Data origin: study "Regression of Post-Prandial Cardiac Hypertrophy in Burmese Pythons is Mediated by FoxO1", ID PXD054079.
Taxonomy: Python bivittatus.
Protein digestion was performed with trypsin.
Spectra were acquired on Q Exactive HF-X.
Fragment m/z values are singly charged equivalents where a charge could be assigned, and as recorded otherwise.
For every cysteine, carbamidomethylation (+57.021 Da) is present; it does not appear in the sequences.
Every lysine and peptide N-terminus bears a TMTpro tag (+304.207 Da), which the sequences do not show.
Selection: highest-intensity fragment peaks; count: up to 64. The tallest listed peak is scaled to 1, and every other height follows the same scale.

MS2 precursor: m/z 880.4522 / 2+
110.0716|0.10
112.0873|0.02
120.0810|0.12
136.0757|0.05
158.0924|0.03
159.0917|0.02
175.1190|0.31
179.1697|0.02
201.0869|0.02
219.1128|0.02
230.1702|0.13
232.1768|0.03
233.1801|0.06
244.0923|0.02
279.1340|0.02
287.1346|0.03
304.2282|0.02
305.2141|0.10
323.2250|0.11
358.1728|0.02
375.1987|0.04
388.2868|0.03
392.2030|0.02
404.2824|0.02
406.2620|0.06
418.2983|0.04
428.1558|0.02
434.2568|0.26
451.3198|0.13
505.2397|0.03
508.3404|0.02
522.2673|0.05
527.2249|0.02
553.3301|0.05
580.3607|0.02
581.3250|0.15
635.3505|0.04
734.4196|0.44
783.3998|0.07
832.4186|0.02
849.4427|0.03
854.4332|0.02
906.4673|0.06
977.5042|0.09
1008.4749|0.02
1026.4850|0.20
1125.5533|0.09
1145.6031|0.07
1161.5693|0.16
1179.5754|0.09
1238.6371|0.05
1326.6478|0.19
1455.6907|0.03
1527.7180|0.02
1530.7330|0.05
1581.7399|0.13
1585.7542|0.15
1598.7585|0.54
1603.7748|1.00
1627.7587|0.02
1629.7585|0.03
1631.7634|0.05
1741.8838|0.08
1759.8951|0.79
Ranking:
#1 EFW(ox)AGDVIFAER - strong
Calculated monoisotopic mass: 1758.8902 Da | Mass error: -0.2 ppm | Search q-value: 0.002 | Protein: [histone H3]-lysine(4) N-trimethyltransferase (SMYD1, A0A9F2WFV7) | Location: 21-32 | Taxon: Python bivittatus | Neutral mass: 1758.890 Da | Order taken from the database: A10-E11
Marked peaks:
110.0716|0.10 none
112.0873|0.02 imm R-NH3
120.0810|0.12 imm F
136.0757|0.05 none
158.0924|0.03 y1-NH3
159.0917|0.02 imm W
175.1190|0.31 y1
179.1697|0.02 none
201.0869|0.02 internal AE
219.1128|0.02 internal FA
230.1702|0.13 none
232.1768|0.03 none
233.1801|0.06 none
244.0923|0.02 internal AGD
279.1340|0.02 none
287.1346|0.03 y2-NH3
304.2282|0.02 none
305.2141|0.10 cleaved tag
323.2250|0.11 none
358.1728|0.02 y3-NH3
375.1987|0.04 y3
388.2868|0.03 none
392.2030|0.02 none
404.2824|0.02 none
406.2620|0.06 a1
418.2983|0.04 none
428.1558|0.02 none
434.2568|0.26 b1
451.3198|0.13 none
505.2397|0.03 y4-NH3
508.3404|0.02 none
522.2673|0.05 y4
527.2249|0.02 none
553.3301|0.05 a2
580.3607|0.02 none
581.3250|0.15 b2
635.3505|0.04 y5
734.4196|0.44 y6
783.3998|0.07 b3
832.4186|0.02 y7-NH3
849.4427|0.03 y7
854.4332|0.02 b4
906.4673|0.06 y8
977.5042|0.09 y9
1008.4749|0.02 b6-H2O
1026.4850|0.20 b6
1125.5533|0.09 b7
1145.6031|0.07 none
1161.5693|0.16 y10-H2O
1179.5754|0.09 y10
1238.6371|0.05 b8
1326.6478|0.19 y11
1455.6907|0.03 none
1527.7180|0.02 none
1530.7330|0.05 none
1581.7399|0.13 none
1585.7542|0.15 none
1598.7585|0.54 none
1603.7748|1.00 none
1627.7587|0.02 none
1629.7585|0.03 none
1631.7634|0.05 none
1741.8838|0.08 none
1759.8951|0.79 prec